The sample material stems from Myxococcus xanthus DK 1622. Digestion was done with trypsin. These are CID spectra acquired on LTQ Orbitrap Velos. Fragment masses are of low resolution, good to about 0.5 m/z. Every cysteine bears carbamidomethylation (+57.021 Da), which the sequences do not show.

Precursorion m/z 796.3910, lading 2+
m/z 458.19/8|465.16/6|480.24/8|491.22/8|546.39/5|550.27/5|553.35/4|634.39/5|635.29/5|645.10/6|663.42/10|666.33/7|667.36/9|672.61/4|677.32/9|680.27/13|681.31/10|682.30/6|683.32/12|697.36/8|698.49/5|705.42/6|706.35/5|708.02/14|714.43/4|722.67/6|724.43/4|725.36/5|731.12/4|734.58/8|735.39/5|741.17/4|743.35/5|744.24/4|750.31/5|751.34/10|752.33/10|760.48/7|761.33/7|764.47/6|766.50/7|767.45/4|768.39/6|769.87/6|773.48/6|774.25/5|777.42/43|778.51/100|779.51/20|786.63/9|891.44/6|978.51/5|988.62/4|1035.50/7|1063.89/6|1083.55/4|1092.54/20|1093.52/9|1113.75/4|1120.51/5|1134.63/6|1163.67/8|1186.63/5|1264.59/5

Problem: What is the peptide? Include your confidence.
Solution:
1. VNGGTAGGSLTWTADGK, very high, 99%

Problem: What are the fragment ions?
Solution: 491.22 is y5, 677.32 is y6, 683.32 is b9-H2O, 761.33 is y7-NH3, 778.51 is y7, 779.51 is y7 isotope, 891.44 is y8, 978.51 is y9, 1035.50 is y10, 1083.55 is b12-H2O, 1092.54 is y11, 1093.52 is y11 isotope, 1163.67 is y12, 1264.59 is y13

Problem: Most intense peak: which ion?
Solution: m/z 778.51 is due to y7, that is, the last 7 residues (TWTADGK), charge 1+.

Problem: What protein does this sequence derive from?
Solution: prolyl oligopeptidase (MXAN_3129, Q1D7P1), residues 207 to 223.

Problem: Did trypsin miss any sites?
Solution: There are none.